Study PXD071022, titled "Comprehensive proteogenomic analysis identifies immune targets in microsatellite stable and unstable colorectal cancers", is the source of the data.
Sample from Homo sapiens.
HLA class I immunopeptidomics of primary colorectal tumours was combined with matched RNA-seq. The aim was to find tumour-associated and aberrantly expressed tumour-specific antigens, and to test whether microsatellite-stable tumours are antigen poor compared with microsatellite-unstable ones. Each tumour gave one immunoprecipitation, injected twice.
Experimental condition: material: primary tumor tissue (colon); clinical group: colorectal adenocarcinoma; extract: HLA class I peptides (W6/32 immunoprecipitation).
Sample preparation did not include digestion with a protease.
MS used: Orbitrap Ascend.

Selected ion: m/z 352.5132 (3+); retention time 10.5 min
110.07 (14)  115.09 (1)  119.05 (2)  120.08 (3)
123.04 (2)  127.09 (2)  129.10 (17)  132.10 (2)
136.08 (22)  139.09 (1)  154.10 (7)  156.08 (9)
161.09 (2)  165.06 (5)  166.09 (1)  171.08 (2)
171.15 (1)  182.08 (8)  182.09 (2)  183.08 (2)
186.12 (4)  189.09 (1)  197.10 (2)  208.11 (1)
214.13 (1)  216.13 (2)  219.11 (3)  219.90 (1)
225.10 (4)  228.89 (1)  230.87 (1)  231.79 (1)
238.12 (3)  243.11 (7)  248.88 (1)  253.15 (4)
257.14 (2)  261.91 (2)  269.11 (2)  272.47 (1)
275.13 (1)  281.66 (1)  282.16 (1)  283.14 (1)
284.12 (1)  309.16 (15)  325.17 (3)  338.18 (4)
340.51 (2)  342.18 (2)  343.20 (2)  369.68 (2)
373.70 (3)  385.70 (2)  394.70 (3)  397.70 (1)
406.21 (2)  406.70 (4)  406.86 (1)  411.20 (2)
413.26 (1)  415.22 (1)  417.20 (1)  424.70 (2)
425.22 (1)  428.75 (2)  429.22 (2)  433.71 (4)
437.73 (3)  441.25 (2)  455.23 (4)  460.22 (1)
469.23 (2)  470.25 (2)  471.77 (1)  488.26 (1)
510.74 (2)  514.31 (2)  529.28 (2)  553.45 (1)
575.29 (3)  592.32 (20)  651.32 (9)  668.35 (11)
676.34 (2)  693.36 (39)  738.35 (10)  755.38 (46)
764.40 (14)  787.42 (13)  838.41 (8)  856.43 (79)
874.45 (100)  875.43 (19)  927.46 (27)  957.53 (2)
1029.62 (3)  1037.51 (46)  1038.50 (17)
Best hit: QATSSRRSY
Conf.: 99%
Chemical formula: C42H70N16O16
Mass error: +2.1 ppm
Explained intensity: 51%
Cleavages seen: 7 of 8
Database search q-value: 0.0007
Precursor neutral mass: 1054.518 Da
Order not fixed by the main ion series: S5-R6
Identified fragments:
y1 182.08
y2 269.11
y3 425.22
y5 668.35
y6 755.38
y7 856.43
y8 927.46
b7 787.42
b8 874.45
b8(2+) 437.73
y4-18(2+) 282.16
y5-17 651.32
y6-17 738.35
y6-17(2+) 369.68
y7-18 838.41
y8-18(2+) 455.23
b2-18 182.09
b2-17 183.08
b3-18 283.14
b3-17 284.12
b7-17(2+) 385.70
b8-17(2+) 429.22
int TS-28 161.09
int TS-18 171.08
int TS 189.09
Imm-Y 136.08